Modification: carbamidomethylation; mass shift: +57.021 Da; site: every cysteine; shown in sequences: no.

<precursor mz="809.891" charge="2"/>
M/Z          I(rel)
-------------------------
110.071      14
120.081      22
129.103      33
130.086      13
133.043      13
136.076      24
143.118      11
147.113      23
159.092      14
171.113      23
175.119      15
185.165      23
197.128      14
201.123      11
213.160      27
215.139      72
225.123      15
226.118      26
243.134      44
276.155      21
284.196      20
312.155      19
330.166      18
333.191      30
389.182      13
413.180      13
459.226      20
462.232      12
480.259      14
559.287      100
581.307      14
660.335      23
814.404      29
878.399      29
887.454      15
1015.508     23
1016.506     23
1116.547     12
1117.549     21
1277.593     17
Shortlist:
* EIVCTENLTPWEK | 99%
Mods: only the fixed ones
Elemental formula: C71H111N17O24S
Monoisotopic mass: 1617.7709 Da
Explained intensity: 57%
Backbone bonds with an ion: 10 of 12
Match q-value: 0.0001
Precursor neutral mass: 1617.767 Da
Annotation: 147.113 y1; 276.155 y2; 462.232 y3; 559.287 y4; 660.335 y5; 887.454 y7; 1016.506 y8; 1117.549 y9; 1277.593 y10; 243.134 b2; 129.103 y1-H2O; 130.086 y1-NH3; 225.123 b2-H2O; 215.139 a2; 185.165 int(IV-CO); 213.160 int(IV); 413.180 int(PWE); 133.043 Imm-C(cam); 159.092 Imm-W

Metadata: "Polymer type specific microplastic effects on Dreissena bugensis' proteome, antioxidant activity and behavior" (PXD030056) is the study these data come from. The sample was obtained from Dreissena rostriformis bugensis. Sample conditions: material: digestive gland. Cleaved with trypsin. Instrument for these spectra: Q Exactive HF-X.